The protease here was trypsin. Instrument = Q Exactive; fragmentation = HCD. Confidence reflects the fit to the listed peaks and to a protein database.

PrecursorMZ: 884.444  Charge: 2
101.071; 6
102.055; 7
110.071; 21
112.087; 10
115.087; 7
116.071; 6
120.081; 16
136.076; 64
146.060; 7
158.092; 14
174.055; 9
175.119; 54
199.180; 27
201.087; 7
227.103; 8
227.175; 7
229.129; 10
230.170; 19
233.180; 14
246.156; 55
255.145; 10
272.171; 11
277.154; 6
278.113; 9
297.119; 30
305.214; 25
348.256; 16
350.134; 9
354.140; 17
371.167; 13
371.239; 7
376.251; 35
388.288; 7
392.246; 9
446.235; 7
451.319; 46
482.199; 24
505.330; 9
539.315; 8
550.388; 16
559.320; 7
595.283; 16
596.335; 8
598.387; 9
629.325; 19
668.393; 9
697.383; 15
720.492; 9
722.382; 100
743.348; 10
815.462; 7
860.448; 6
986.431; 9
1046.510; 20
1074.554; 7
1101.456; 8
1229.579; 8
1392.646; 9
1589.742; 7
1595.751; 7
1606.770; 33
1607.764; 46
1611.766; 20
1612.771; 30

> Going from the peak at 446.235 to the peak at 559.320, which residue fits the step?
The two peaks differ by 113.085; this matches leucine or isoleucine (L/I), residue mass 113.084.

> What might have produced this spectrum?
(+304.21)-AYGTYADYLAEAR - confident, 99%

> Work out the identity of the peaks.
102.055 -> imm E; 112.087 -> imm R-NH3; 136.076 -> imm Y; 158.092 -> y1-NH3; 175.119 -> y1; 229.129 -> y2-NH3; 246.156 -> y2; 305.214 -> cleaved tag; 348.256 -> a1; 350.134 -> internal-YAD; 376.251 -> b1; 446.235 -> y4; 539.315 -> b2; 559.320 -> y5; 596.335 -> b3; 697.383 -> b4; 722.382 -> y6; 860.448 -> b5; 1046.510 -> b7; 1229.579 -> y11; 1392.646 -> y12